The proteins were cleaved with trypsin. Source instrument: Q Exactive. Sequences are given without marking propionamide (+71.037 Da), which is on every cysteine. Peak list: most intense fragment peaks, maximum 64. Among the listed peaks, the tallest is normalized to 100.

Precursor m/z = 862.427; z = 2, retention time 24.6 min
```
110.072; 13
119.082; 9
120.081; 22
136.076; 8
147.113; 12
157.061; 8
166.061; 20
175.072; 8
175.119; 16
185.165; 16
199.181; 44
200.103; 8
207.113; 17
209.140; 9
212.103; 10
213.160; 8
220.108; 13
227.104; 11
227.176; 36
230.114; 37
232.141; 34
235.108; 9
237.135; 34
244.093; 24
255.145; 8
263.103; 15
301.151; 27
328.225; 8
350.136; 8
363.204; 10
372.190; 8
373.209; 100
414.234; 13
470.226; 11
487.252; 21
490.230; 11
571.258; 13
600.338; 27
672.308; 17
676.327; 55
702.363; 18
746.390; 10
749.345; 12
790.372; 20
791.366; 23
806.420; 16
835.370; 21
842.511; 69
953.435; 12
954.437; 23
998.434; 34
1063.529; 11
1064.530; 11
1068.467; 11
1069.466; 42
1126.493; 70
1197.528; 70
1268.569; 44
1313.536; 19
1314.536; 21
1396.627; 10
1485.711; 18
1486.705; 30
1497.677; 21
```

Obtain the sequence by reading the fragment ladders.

Precursor: m/z 862.427; charge: 2+; neutral mass: 1722.839 Da.

Take water plus a proton (19.018) as the start and read the y series from the C-terminus:
y1 175.119: +156.101 = R
y2 232.141: +57.022 = G
y ion 571.258: +339.117 = a gap that this step does not resolve
y ion 672.308: +101.050 = T
y ion 835.370: +163.062 = Y
y ion 998.434: +163.064 = Y
y ion 1069.466: +71.032 = A
y ion 1126.493: +57.027 = G
y ion 1197.528: +71.035 = A
y ion 1268.569: +71.041 = A
y ion 1396.627: +128.058 = Q
y ion 1497.677: +101.050 = T
Gap between the last y ion and the whole peptide (MH+): 226.17 = a gap consistent with L/I + L/I

Take a proton (1.007) as the start and read the b series from the N-terminus:
b2 227.176: +226.169 = a gap consistent with L/I + L/I
b3 328.225: +101.049 = T

Sequence with mass gaps: [gap 226.169]TQAAGAYYT[gap 339.117]GR.

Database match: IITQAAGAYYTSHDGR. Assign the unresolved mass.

226.169: II, 226.168 by calculation
339.117: SHD, 339.118 by calculation
Peptide mass: 1722.833 Da (calculated).

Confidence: 99%
Labelled peaks: 1126.493 = y(10); 1197.528 = y(11); 199.181 = a(2); 1268.569 = y(12); 1069.466 = y(9); 227.176 = b(2); 998.434 = y(8); 232.141 = y(2); 301.151 = TQA internal; 1497.677 = y(14); 835.370 = y(7); 672.308 = y(6); 175.119 = y(1); 414.234 = ITQA internal; 571.258 = y(5); 110.072 = imm. H; 749.345 = y(14)^2+; 1396.627 = y(13); 200.103 = AAG internal; 372.190 = TQAA internal; 136.076 = imm. Y; 328.225 = b(3)